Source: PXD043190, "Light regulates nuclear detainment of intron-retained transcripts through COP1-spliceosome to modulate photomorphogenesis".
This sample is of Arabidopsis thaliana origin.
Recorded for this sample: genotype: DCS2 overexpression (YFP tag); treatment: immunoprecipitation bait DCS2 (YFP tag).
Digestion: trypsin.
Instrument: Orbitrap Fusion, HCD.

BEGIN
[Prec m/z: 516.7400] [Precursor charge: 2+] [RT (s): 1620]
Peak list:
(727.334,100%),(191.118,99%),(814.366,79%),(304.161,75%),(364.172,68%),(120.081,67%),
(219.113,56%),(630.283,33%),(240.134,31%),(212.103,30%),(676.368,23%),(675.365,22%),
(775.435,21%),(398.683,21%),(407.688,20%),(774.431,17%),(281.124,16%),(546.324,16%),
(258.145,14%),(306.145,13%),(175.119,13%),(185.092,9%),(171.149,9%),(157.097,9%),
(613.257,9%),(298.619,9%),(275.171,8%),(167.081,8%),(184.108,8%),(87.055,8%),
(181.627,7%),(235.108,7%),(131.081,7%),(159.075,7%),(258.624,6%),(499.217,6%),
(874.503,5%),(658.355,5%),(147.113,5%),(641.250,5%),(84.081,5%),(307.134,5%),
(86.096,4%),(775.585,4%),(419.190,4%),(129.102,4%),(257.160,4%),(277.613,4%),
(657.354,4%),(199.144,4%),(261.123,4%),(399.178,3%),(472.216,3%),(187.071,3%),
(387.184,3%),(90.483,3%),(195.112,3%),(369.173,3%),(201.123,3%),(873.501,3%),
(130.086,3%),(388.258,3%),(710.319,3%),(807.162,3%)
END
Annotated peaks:
175.119,y1 +R
304.161,y2 +E
419.190,y3 +D
258.624,y4++ +P
630.283,y5 +N
727.334,y6 +P
364.172,y6++
814.366,y7 +S
407.688,y7++
219.113,b2 +AF
306.145,b3 +S
499.217,y4-NH3
613.257,y5-NH3
307.134,y5-NH3++
398.683,y7-H2O++
399.178,y7-NH3++
472.216,y8-H2O++
191.118,a2
157.097,SP-CO internal
167.081,SP-H2O internal
184.108,PN-CO internal
185.092,SP internal
212.103,PN internal
235.108,FS internal
87.055,imm. N
120.081,imm. F
Peptide: AFSPNPDER, probability 99%
Modifications: none | Theoretical neutral mass: 1031.4672 Da | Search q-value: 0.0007 | Measured neutral mass: 1031.465 Da | Order not fixed by the main ion series: A1-F2